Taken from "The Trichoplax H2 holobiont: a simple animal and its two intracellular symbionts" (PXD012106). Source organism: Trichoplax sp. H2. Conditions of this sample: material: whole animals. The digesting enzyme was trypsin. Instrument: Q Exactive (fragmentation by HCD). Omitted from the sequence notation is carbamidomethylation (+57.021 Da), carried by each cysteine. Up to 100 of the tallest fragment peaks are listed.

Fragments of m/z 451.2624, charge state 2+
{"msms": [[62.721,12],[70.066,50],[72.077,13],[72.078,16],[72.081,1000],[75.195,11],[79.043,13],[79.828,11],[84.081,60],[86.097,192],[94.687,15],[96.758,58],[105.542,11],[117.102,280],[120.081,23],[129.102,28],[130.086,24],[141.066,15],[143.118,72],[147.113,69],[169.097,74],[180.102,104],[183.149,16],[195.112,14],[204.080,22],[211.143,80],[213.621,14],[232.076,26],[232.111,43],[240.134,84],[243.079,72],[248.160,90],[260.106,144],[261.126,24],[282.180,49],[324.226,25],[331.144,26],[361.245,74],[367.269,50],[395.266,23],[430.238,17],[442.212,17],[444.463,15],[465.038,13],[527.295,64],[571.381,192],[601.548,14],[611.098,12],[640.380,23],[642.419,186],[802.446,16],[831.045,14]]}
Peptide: VCAPIITK (0.99)
Monoisotopic mass: 900.5103 Da | Matched intensity: 70% | Backbone bonds with an ion: 6 of 7 | Neutral mass: 900.510 Da | Order taken from the database: P4-I5
Matched peaks: immonium P 70.07, immonium V 72.08, immonium K-NH3 84.08, immonium L/I 86.10, y1-H2O 129.10, y1-NH3 130.09, y1 147.11, int. AP 169.10, int. PI-CO 183.15, int. CA-CO 204.08, int. PI 211.14, int. CA 232.08, a2 232.11, y2 248.16, b2 260.11, int. API 282.18, int. PII 324.23, b3 331.14, y3 361.25, int. APII 395.27, int. CAPI 442.21, y5 571.38, y6 642.42, y7 802.45